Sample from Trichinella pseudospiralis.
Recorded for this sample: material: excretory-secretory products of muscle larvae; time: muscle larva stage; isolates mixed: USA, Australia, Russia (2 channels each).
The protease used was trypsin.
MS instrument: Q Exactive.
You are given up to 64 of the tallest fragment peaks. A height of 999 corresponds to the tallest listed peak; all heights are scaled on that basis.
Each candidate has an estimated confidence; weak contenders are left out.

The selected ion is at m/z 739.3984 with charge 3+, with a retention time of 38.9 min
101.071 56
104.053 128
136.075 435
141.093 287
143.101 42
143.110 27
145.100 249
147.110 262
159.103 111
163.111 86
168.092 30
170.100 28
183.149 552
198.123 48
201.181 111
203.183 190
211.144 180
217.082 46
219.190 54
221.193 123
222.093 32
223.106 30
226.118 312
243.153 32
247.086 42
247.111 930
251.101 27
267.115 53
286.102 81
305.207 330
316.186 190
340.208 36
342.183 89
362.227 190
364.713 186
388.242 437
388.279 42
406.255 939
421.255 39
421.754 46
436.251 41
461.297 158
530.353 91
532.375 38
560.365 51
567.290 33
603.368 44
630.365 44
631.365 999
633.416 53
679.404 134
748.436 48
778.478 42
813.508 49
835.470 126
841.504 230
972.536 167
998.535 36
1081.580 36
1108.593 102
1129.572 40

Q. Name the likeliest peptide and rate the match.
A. (+304.21)-TPQPIMYSDTVK(+304.21)PM
Conf.: confident

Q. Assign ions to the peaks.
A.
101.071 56 Imm-Q
104.053 128 Imm-M
136.075 435 Imm-Y
141.093 287 unassigned
143.101 42 unassigned
143.110 27 unassigned
145.100 249 unassigned
147.110 262 unassigned
159.103 111 unassigned
163.111 86 unassigned
168.092 30 unassigned
170.100 28 unassigned
183.149 552 internal-PI-CO
198.123 48 internal-PQ-CO
201.181 111 unassigned
203.183 190 unassigned
211.144 180 internal-PI
217.082 46 internal-DT
219.190 54 unassigned
221.193 123 unassigned
222.093 32 unassigned
223.106 30 internal-YS-CO
226.118 312 internal-PQ
243.153 32 unassigned
247.086 42 unassigned
247.111 930 y2
251.101 27 internal-YS
267.115 53 unassigned
286.102 81 unassigned
305.207 330 unassigned
316.186 190 unassigned
340.208 36 y3^2+
342.183 89 internal-PIM
362.227 190 unassigned
364.713 186 unassigned
388.242 437 unassigned
388.279 42 unassigned
406.255 939 b1
421.255 39 unassigned
421.754 46 unassigned
436.251 41 internal-PQPI
461.297 158 unassigned
530.353 91 unassigned
532.375 38 internal-VK(+304.21)
560.365 51 unassigned
567.290 33 internal-PQPIM
603.368 44 a3
630.365 44 unassigned
631.365 999 b3
633.416 53 internal-TVK(+304.21)
679.404 134 y3
748.436 48 unassigned
778.478 42 y4
813.508 49 a5
835.470 126 unassigned
841.504 230 b5
972.536 167 b6
998.535 36 unassigned
1081.580 36 y7
1108.593 102 prec^2+
1129.572 40 unassigned

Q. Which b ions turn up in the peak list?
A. b1, b3, b5 and b6.

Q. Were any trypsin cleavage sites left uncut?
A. Missed cleavages: none.

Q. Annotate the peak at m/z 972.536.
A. Ion b6 is the peak at m/z 972.536: the first 6 residues (TPQPIM), charge 1+.